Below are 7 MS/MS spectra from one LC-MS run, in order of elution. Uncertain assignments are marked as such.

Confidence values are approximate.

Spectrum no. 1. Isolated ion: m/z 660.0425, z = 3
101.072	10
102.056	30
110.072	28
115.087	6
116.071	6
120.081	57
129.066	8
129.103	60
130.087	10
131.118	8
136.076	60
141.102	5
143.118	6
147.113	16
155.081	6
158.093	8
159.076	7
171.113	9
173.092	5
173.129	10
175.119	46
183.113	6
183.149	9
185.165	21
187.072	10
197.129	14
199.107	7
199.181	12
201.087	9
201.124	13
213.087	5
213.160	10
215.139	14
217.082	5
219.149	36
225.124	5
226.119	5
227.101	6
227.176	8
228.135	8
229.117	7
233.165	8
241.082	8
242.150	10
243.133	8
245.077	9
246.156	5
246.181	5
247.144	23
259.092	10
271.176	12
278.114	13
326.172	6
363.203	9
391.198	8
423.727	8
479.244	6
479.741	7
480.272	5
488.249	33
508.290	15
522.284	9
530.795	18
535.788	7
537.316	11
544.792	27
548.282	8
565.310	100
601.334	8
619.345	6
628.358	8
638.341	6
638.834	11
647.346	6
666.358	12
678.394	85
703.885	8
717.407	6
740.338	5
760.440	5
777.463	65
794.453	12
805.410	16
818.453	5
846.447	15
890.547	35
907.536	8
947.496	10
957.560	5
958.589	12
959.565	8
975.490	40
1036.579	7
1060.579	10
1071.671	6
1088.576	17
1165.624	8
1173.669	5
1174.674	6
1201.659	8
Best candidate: KRYPTAEEILVLGGYLR
Confidence: high
Annotation: 102.056 [imm E], 136.076 [imm Y], 143.118 [internal LG-CO], 155.081 [internal TA-H2O], 158.093 [y1-NH3], 171.113 [internal LG], 173.092 [internal TA], 175.119 [y1], 185.165 [internal LV-CO], 199.107 [internal PT], 199.181 [internal IL-CO], 201.087 [internal AE], 213.160 [internal LV], 215.139 [internal EI-CO], 225.124 [internal EI-H2O], 227.176 [internal IL], 228.135 [internal LGG], 241.082 [internal EE-H2O], 243.133 [internal EI], 259.092 [internal EE], 271.176 [y2-NH3], 278.114 [internal GGY], 391.198 [internal LGGY], 423.727 [b7²⁺], 479.244 [b8-H2O²⁺], 479.741 [b8-H2O²⁺ M+1], 488.249 [b8²⁺], 508.290 [y4], 535.788 [b9-H2O²⁺], 544.792 [b9²⁺], 548.282 [y5-NH3], 565.310 [y5], 601.334 [b10²⁺], 628.358 [b5-H2O], 678.394 [y6], 717.407 [b6], 760.440 [y7-NH3], 777.463 [y7], 818.453 [a7], 846.447 [b7], 890.547 [y8], 947.496 [a8], 975.490 [b8], 1060.579 [a9], 1088.576 [b9], 1173.669 [a10], 1174.674 [a10 M+1], 1201.659 [b10]

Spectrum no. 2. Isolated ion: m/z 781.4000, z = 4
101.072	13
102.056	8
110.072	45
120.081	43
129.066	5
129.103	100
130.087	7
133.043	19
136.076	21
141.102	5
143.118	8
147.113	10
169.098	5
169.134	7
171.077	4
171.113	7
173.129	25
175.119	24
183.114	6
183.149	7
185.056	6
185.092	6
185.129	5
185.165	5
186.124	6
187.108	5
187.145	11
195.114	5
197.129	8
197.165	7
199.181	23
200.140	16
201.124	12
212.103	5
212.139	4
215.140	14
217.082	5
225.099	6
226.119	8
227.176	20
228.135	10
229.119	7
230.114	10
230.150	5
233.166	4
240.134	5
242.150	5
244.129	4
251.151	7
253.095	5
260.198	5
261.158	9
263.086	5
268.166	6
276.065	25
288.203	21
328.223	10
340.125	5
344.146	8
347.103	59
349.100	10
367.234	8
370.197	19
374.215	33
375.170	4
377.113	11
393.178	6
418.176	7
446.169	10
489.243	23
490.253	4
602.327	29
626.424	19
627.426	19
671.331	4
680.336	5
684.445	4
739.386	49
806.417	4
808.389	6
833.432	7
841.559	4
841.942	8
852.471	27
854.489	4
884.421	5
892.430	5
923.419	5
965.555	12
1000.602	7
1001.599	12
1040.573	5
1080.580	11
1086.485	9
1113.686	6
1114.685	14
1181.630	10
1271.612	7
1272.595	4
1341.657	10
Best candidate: KTLLIVSHDQGFLDDVC[Carbamidomethyl]TDIIHLDAQR
Confidence: fairly high
Annotation: 101.072 [imm Q], 110.072 [imm H], 120.081 [imm F], 133.043 [imm C(cam)], 175.119 [y1], 212.139 [b2-H2O], 230.150 [b2], 328.223 [internal TLL], 340.125 [internal SHD], 344.146 [internal LDD], 370.197 [y6²⁺], 374.215 [y3], 377.113 [internal C[Carbamidomethyl]TD], 489.243 [y4], 602.327 [y5], 671.331 [y11²⁺], 739.386 [y6], 833.432 [b15-NH3²⁺], 841.942 [b15²⁺], 852.471 [y7], 892.430 [y15²⁺], 965.555 [y8], 1080.580 [y9], 1181.630 [y10], 1341.657 [y11]

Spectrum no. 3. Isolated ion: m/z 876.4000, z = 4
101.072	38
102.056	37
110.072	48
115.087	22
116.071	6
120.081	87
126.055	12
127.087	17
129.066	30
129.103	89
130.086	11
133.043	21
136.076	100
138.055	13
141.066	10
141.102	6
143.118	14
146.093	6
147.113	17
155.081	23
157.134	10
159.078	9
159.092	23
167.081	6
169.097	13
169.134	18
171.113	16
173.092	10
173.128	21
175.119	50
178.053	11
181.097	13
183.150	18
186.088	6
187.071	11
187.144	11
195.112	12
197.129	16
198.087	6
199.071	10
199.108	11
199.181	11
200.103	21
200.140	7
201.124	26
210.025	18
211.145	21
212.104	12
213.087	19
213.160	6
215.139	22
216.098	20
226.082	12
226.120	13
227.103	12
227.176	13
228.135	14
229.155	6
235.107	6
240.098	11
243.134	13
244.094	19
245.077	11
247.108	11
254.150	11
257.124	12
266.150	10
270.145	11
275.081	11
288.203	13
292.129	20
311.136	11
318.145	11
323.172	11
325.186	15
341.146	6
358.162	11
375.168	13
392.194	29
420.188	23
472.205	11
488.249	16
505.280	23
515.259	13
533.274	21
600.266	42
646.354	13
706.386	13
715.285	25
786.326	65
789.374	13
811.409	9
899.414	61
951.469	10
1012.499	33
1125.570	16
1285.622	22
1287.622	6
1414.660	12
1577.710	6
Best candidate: AGAGYILEDFNEAQC[Carbamidomethyl]NTAYQC[Carbamidomethyl]LLIADQHC[Carbamidomethyl]R isolated at M+1
Confidence: low
Other candidates: AGAGYILEDFNEAQC[Carbamidomethyl]NTAYQ[Deamidated]C[Carbamidomethyl]LLIADQHC[Carbamidomethyl]R, very low
Annotation, taking the likeliest candidate: 101.072 [a2], 102.056 [imm E], 110.072 [imm H], 120.081 [imm F], 129.066 [b2], 133.043 [imm C(cam)], 136.076 [imm Y], 175.119 [y1], 186.088 [internal GAG], 200.103 [b3], 257.124 [b4], 292.129 [y4-NH3²⁺], 358.162 [internal LED], 392.194 [a5], 420.188 [b5], 472.205 [y3], 505.280 [a6], 515.259 [b6-H2O], 533.274 [b6], 600.266 [y4], 646.354 [b7], 715.285 [y5], 786.326 [y6], 899.414 [y7], 1012.499 [y8], 1125.570 [y9], 1285.622 [y10]

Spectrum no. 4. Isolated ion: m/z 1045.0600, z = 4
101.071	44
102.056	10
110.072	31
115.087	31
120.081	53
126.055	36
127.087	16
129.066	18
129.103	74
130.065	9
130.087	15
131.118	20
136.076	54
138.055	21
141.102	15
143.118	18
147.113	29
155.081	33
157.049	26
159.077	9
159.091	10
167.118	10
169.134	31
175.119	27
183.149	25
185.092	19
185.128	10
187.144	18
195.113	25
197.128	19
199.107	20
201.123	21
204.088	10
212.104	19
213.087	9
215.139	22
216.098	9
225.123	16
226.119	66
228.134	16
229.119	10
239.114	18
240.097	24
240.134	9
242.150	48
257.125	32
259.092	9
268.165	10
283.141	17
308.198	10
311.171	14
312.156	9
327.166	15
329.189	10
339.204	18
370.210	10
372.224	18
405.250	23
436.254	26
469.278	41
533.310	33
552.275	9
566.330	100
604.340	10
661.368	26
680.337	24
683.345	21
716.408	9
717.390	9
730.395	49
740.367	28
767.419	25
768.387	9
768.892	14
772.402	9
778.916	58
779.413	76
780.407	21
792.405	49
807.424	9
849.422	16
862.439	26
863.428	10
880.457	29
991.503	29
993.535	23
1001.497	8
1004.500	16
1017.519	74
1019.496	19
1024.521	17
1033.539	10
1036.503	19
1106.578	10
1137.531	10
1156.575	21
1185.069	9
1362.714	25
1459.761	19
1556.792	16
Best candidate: LQPPPLQQMPQPPTQQQVTILQQPPPLQAMQQPPPQK isolated at M+1
Confidence: fairly high
Annotation: 101.071 [imm Q], 129.103 [y1-H2O], 130.087 [y1-NH3], 147.113 [y1], 225.123 [b2-NH3], 242.150 [b2], 308.198 [internal PPL], 327.166 [internal PTQ], 339.204 [b3], 370.210 [internal LQQ], 372.224 [y3], 405.250 [internal PPPL], 436.254 [b4], 469.278 [y4], 533.310 [b5], 552.275 [internal PPTQQ], 566.330 [y5], 661.368 [internal PPPLQQ], 680.337 [internal PPTQQQ], 730.395 [y13²⁺], 778.916 [y14²⁺], 779.413 [y14²⁺ M+1], 1024.521 [y9], 1033.539 [b9], 1362.714 [y12], 1459.761 [y13]

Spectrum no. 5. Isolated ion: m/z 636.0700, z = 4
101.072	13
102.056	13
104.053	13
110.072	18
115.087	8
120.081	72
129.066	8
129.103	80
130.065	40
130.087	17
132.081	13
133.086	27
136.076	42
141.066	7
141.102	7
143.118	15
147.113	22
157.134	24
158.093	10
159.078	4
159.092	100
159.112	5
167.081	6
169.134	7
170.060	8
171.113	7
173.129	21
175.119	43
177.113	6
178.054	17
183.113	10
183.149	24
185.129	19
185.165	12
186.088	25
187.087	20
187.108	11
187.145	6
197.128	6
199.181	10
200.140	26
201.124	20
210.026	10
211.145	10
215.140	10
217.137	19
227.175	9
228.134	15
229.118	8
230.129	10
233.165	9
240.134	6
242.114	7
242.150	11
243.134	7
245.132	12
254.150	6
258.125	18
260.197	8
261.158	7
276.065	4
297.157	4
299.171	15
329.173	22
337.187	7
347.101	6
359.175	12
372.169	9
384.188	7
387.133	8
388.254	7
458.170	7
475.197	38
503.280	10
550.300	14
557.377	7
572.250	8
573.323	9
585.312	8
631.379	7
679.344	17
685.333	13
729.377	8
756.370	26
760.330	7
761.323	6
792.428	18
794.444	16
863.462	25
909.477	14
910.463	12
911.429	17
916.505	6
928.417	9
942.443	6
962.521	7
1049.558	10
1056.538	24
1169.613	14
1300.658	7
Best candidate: KADC[Carbamidomethyl]PIAWAN[Deamidated]LMLFDYKDQLK
Confidence: fairly high
Other candidates: KADC[Carbamidomethyl]PIAWANLMLFDYKDQLK isolated at M+1, very low
Annotation, taking the likeliest candidate: 101.072 [imm Q], 104.053 [imm M], 120.081 [imm F], 129.103 [y1-H2O], 130.087 [y1-NH3], 136.076 [imm Y], 147.113 [y1], 159.092 [imm W], 183.113 [b2-NH3], 200.140 [b2], 260.197 [y2], 297.157 [b3-H2O], 347.101 [internal ADC[Carbamidomethyl]], 388.254 [y3], 458.170 [b4-NH3], 475.197 [b4], 503.280 [y4], 572.250 [b5], 585.312 [y9²⁺], 631.379 [y5], 685.333 [b6], 756.370 [b7], 794.444 [y6], 909.477 [y7], 942.443 [b8], 1056.538 [y8], 1169.613 [y9], 1300.658 [y10]

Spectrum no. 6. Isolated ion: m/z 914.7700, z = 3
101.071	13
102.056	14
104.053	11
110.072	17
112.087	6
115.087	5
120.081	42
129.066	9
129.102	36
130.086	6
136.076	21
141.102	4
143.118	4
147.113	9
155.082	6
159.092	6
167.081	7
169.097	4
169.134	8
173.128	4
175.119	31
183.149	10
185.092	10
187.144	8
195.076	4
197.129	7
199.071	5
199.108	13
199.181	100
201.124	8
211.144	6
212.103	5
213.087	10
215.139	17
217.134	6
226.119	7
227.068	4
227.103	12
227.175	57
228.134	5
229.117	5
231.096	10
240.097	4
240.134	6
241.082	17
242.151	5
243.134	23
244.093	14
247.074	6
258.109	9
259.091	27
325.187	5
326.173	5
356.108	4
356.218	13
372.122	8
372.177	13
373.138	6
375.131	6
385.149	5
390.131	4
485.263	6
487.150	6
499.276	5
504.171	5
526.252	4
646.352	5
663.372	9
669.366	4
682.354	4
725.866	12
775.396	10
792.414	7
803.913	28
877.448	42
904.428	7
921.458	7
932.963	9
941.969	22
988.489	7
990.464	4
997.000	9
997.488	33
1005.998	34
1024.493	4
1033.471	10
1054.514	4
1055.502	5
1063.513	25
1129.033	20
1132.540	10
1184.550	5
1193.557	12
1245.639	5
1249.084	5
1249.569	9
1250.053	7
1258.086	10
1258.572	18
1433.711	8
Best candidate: LLEEMDQEFGVSTLVEEEFGQRR isolated at M+1
Confidence: fairly high
Annotation: 101.071 [imm Q], 102.056 [imm E], 104.053 [imm M], 112.087 [imm R-NH3], 120.081 [imm F], 175.119 [y1], 187.144 [internal TL-CO], 197.129 [internal TL-H2O], 199.181 [a2], 201.124 [internal VE-CO], 215.139 [internal TL], 227.175 [b2], 229.117 [internal VE], 231.096 [internal EE-CO], 240.097 [internal QE-H2O], 241.082 [internal EE-H2O], 243.134 [internal LE], 244.093 [internal DQ], 247.074 [internal MD], 258.109 [internal QE], 259.091 [internal EE], 356.218 [b3], 372.122 [internal EEM-H2O], 372.177 [internal LEE], 373.138 [internal DQE], 390.131 [internal EEM], 485.263 [b4], 499.276 [y4-NH3], 663.372 [y5], 682.354 [y11²⁺], 725.866 [y12²⁺], 775.396 [y13²⁺], 792.414 [y6], 803.913 [y14²⁺], 877.448 [y15²⁺], 904.428 [y7-NH3], 921.458 [y7], 932.963 [y16-H2O²⁺], 941.969 [y16²⁺], 997.000 [y17-H2O²⁺], 997.488 [y17-NH3²⁺], 1005.998 [y17²⁺], 1033.471 [y8-NH3], 1054.514 [y18-H2O²⁺], 1063.513 [y18²⁺], 1129.033 [y19²⁺], 1132.540 [y9-NH3], 1184.550 [y20-H2O²⁺], 1193.557 [y20²⁺], 1249.084 [y21-H2O²⁺], 1249.569 [y21-NH3²⁺], 1258.086 [y21²⁺], 1433.711 [y12-NH3]

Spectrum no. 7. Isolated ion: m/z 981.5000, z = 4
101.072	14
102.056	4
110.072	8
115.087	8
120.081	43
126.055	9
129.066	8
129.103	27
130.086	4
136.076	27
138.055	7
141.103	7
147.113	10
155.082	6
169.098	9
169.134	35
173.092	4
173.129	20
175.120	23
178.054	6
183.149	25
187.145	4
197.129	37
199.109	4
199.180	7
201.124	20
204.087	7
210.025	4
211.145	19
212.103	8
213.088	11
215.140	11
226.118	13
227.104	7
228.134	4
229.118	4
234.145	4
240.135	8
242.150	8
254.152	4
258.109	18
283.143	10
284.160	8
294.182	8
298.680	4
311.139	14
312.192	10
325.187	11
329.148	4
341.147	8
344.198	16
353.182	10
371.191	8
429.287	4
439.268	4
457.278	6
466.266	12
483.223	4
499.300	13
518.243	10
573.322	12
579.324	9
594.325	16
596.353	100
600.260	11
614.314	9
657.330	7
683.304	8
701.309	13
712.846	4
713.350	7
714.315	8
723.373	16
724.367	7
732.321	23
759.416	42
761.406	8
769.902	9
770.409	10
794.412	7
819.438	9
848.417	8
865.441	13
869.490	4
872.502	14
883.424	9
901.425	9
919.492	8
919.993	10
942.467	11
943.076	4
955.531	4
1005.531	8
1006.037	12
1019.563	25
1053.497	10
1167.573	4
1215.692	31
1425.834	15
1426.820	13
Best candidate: TVPVSSNDTPPSALQ[Deamidated]EAAPLTSSMDPLPVFLYPPVQR
Confidence: fairly high
Annotation: 101.072 [imm Q], 102.056 [imm E], 120.081 [imm F], 136.076 [imm Y], 173.129 [a2], 175.120 [y1], 201.124 [b2], 240.135 [internal AAP], 284.160 [internal PVS], 294.182 [internal PPV], 298.680 [y5²⁺], 312.192 [internal PLT], 325.187 [internal PVQ], 344.198 [internal PVF], 353.182 [internal PPSA], 371.191 [internal PVSS], 466.266 [b5-H2O], 499.300 [y4], 579.324 [y5-NH3], 596.353 [y5], 600.260 [internal PVSSND], 759.416 [y6], 872.502 [y7], 883.424 [b9-H2O], 901.425 [b9], 1019.563 [y8], 1215.692 [y10], 1425.834 [y12]

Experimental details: The sample originates from Homo sapiens. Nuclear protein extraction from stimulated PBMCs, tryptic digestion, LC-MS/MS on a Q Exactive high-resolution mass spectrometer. The sample: material: peripheral blood mononuclear cells; treatment: inflammatory stimulation; extract: nuclear proteins; method: Q Exactive LC-MS/MS. The proteins were cleaved with trypsin. The peptide ions were fragmented by HCD.